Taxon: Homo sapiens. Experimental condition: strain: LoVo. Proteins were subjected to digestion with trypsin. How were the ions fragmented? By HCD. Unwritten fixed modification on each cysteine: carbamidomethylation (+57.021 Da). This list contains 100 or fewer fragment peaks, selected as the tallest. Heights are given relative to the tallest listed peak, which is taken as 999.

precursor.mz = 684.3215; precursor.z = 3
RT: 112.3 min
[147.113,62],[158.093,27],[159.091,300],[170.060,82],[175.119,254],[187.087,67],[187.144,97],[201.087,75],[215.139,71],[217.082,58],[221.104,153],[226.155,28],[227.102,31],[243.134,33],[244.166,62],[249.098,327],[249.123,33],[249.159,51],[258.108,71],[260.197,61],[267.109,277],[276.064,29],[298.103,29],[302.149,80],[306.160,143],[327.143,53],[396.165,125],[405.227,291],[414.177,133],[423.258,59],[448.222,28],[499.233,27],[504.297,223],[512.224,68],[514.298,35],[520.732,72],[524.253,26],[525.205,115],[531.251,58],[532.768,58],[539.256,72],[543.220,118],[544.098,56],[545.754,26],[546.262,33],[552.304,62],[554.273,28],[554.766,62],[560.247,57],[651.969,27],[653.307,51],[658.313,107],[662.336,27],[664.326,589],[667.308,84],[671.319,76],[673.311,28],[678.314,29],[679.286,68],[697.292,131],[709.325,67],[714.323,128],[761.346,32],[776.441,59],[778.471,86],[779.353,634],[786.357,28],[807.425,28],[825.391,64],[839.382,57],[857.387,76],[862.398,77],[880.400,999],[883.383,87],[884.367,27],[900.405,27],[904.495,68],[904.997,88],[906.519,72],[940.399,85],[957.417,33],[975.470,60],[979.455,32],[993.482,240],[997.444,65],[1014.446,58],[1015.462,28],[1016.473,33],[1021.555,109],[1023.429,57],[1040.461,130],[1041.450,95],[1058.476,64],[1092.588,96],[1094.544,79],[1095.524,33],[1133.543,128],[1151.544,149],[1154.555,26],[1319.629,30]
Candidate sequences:
#1 EHFEK[Carbamyl]WGTLTDCVVMR (prob. 99%)
Matched intensity: 66%; Cleavages seen: 14 of 15; Protein: Heterogeneous nuclear ribonucleoprotein A3 (HNRNPA3, P51991); Taxon: Homo sapiens
Fragment annotation:
- y(7)+, 880.40
- y(6)+, 779.35
- y(5)+, 664.33
- b(2)-H2O+, 249.10
- W immonium, 159.09
- y(3)+, 405.23
- b(2)+, 267.11
- y(1)+, 175.12
- y(8)+, 993.48
- y(4)+, 504.30
- y(10)+, 1151.54
- y(2)+, 306.16
- b(3)+, 414.18
- b(5)-NH3+, 697.29
- b(8)-H2O+, 1040.46
- y(10)-H2O+, 1133.54
- b(5)+, 714.32
- b(3)-H2O+, 396.17
- b(4)+, 543.22
- b(4)-H2O+, 525.21
- int TL-CO, 187.14
- b(8)-NH3+, 1041.45
- b(6)-NH3+, 883.38
- b(7)-NH3+, 940.40
- y(9)+, 1094.54
- y(7)-H2O+, 862.40
- b(8)-H2O++, 520.73
- y(9)-NH3++, 539.26
- int TL, 215.14
- b(8)+, 1058.48
- y(8)-H2O+, 975.47
- int TD, 217.08
- b(7)+, 957.42
- y(6)-H2O+, 761.35
- y(11)-H2O+, 1319.63
- parent-H2O+++, 678.31
- int DC, 276.06
- int FEK[Carbamyl], 448.22
- y(1)-NH3+, 158.09
- b(6)+, 900.41